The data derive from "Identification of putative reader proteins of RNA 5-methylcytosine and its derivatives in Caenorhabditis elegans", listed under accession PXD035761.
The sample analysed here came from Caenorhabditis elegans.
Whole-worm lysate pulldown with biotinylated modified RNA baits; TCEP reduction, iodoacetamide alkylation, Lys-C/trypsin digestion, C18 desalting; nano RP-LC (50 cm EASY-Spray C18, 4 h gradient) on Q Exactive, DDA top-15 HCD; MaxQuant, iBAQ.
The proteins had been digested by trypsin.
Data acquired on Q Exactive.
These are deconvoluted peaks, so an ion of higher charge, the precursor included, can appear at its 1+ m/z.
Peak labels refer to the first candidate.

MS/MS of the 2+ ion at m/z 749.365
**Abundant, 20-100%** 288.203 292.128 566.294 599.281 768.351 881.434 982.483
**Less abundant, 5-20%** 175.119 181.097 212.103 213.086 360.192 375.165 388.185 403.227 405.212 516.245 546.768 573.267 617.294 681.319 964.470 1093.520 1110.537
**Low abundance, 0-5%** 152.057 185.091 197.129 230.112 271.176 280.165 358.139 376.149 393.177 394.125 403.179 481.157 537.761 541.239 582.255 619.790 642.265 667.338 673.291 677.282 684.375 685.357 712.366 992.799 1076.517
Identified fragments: 175.119 [y1 +R]; 288.203 [y2 +I]; 403.227 [y3 +D]; 566.294 [y4 +Y]; 681.319 [y5 +D]; 768.351 [y6 +S]; 881.434 [y7 +L]; 982.483 [y8 +T]; 1110.537 [y9 +Q]; 388.185 [b3 +[-17.0265]-QLY]; 516.245 [b4 +Q]; 617.294 [b5 +T]; 271.176 [y2-NH3]; 964.470 [y8-H2O]; 1093.520 [y9-NH3]; 546.768 [y9-H2O^2]; 599.281 [b5-H2O]; 712.366 [b6-H2O]; 197.129 [a2]; 360.192 [a3]; 212.103 [QT-H2O internal]; 230.112 [QT internal]; 292.128 [YQ internal]; 375.165 [YQT-H2O internal]; 393.177 [YQT internal]; 394.125 [DYD internal]; 405.212 [LYQ internal]; 481.157 [SDYD internal]
Peptide matches: {"[-17.0265]-QLYQTLSDYDIR": 0.99}
Mods: cyclisation to pyroglutamate on the N-terminus; Elemental formula: C67H100N16O23; Calculated monoisotopic mass: 1496.7147 Da; Share of listed intensity explained: 91%; Cleavages seen: 9 of 11; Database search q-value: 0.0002; Taxon: Caenorhabditis elegans; Order not fixed by the main ion series: Q1-Y3